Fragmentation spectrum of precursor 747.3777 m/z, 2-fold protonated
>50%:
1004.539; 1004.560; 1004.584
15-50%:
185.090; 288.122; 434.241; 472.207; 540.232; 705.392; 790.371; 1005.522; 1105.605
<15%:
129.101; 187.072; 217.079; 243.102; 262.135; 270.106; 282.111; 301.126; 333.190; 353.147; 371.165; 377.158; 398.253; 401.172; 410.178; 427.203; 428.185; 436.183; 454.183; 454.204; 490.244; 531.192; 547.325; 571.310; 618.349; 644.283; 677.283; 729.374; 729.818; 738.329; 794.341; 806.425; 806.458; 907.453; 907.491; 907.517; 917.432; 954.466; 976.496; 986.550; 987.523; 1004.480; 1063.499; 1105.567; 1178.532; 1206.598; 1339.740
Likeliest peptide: ADTTTPTTSAITASR [0.99]
Calculated mass: 1492.7369 Da
Mass error: +2.6 ppm
Intensity explained: 31%
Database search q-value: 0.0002
Protein's organism: Homo sapiens
Neutral mass: 1492.741 Da
Stretches of unproven order: A1-D2, A13-R15
Interpreted peaks:
1004.539,y10
472.207,b5-H2O
705.392,y7
434.241,y4
288.122,b3
187.072,b2
907.491,y9
1105.567,y11
270.106,b3-H2O
547.325,y5
806.425,y8
333.190,y3
571.310,PTTSAI internal
987.523,y10-NH3
618.349,y6

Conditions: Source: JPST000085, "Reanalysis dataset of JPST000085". Sample origin: Homo sapiens. iPSC (585A1) protein digest analysed without prefractionation on a 2-m monolithic silica C18 capillary column, TripleTOF 5600; searched with ProteinPilot, X!Tandem and Comet against UniProt/Swiss-Prot human, 1% FDR. The sample: strain: 585A1 induced pluripotent stem cell line; material: cells. Proteins were proteolysed with trypsin. Instrument = TripleTOF 5600.